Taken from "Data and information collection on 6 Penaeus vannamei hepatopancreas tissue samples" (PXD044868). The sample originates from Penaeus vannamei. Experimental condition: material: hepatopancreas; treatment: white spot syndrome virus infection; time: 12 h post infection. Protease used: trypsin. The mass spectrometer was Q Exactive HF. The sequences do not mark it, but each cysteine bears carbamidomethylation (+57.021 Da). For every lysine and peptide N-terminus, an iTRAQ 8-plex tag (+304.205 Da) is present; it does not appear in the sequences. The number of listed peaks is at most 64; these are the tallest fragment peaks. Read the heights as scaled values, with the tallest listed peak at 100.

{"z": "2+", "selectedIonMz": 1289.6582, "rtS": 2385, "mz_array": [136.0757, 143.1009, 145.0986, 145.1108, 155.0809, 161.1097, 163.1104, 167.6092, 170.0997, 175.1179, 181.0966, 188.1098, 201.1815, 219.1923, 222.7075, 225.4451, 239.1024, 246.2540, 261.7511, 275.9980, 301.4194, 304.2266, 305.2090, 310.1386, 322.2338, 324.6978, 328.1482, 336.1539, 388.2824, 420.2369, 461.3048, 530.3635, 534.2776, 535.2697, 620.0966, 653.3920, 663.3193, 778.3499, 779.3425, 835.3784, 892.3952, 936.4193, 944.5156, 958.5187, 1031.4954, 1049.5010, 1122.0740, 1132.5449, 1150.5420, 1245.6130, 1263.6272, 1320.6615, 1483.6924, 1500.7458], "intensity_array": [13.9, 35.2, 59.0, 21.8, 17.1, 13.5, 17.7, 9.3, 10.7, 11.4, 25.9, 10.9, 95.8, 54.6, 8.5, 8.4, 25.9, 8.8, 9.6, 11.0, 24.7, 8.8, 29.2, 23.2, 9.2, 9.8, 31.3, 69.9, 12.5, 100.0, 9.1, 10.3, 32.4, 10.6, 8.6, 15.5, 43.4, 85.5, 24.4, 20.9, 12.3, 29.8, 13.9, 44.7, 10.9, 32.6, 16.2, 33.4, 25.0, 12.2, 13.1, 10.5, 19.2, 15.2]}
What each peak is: 136.0757 [imm. Y], 155.0809 [internal PG], 239.1024 [y2], 305.2090 [intact tag], 310.1386 [internal PTE-H2O], 328.1482 [internal PTE], 336.1539 [y3], 420.2369 [b1], 534.2776 [b2], 653.3920 [internal GYK], 663.3193 [b3], 778.3499 [b4], 835.3784 [b5], 936.4193 [b6], 958.5187 [b12++], 1031.4954 [b7-H2O], 1049.5010 [b7], 1122.0740 [b15++], 1132.5449 [b8-H2O], 1150.5420 [b8], 1245.6130 [b9-H2O], 1263.6272 [b9], 1320.6615 [b10], 1483.6924 [b11]
Best hit: DNEDGTLTIGYKPTEPGY
Estimated confidence: 0.99
Competing matches: none in contention
Modifications: only the fixed ones
Molecular formula: C100[13C]14H176N26[15N]2O39
Bonds covered: 14 of 17
Source protein: Putative filamin-A isoform X4 (C7M84_021889, A0A3R7Q393)
Precursor neutral mass: 2577.302 Da
Termini: one end was not made by the enzyme